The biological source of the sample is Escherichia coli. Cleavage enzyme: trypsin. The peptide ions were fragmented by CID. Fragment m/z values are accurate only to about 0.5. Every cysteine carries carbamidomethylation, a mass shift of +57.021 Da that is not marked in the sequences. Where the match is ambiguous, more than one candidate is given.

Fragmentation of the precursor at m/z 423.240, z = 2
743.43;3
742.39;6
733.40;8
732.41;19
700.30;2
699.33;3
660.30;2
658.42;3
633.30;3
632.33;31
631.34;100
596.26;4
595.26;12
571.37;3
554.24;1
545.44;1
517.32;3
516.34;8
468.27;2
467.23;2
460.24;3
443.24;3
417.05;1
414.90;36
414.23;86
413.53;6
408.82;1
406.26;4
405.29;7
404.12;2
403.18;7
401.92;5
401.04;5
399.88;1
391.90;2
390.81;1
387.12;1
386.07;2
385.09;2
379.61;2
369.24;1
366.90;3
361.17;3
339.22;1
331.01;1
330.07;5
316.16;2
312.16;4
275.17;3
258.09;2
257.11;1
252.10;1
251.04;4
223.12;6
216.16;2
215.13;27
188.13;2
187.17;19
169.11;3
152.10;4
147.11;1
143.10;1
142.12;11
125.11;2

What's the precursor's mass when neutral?
First m/z − 1.00728, then × 2: 844.465 Da.

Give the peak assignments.
275.17	y2
403.18	y3
516.34	y4
631.34	y5
732.41	y6
215.13	b2
330.07	b3
443.24	b4
571.37	b5
699.33	b6
312.16	b3-H2O
187.17	a2
414.23	precursor-H2O++
404.12	y3 isotope
517.32	y4 isotope
632.33	y5 isotope
733.40	y6 isotope

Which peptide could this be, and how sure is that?
LTDLQQK, 99%

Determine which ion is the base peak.
m/z 631.34 is labelled y5, which refers to the last 5 residues (DLQQK), charge 1+.

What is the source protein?
Uncharacterized sulfatase YdeN (ydeN, P77318), residues 506 to 512.

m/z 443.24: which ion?
Peak at m/z 443.24, assigned b4: the first 4 residues (LTDL), charge 1+.